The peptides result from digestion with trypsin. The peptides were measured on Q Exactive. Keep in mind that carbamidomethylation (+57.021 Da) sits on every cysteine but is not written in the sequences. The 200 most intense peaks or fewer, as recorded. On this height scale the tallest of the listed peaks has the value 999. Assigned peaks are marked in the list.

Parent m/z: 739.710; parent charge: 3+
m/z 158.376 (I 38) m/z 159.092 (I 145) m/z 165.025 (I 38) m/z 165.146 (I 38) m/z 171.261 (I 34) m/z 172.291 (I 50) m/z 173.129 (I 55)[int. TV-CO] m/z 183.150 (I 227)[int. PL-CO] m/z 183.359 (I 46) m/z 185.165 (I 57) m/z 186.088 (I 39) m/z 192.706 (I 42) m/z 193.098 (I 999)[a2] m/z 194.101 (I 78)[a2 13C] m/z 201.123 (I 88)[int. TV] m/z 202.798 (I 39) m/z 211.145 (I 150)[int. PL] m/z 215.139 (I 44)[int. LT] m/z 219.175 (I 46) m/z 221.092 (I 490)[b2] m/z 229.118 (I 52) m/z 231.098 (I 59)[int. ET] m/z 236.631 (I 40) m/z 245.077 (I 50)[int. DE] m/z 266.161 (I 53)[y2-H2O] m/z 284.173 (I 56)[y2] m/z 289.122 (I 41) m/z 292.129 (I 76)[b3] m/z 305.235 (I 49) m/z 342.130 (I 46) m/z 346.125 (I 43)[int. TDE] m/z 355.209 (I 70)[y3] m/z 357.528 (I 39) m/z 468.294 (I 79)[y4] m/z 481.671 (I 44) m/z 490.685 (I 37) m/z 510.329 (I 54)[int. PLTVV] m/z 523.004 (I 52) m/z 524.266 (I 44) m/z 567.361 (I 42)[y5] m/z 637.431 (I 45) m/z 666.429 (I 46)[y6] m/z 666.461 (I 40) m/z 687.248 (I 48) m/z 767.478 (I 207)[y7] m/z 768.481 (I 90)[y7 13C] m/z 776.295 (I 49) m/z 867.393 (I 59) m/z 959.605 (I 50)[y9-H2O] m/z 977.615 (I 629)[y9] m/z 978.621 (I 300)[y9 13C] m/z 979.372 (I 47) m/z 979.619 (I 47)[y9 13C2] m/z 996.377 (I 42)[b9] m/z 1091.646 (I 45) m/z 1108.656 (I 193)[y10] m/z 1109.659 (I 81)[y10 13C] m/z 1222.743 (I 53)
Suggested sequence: GYATDETEELMPLTVVLAHK
Chance of being right: 99%
Formula: C98H157N23O33S | Calculated mass: 2216.1035 Da | Share of listed intensity explained: 75% | Backbone bonds with an ion: 11 of 19 | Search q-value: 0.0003 | Measured neutral mass: 2216.108 Da | Order taken from the database: G1-Y2, T4-E9, P12-L13, H19-K20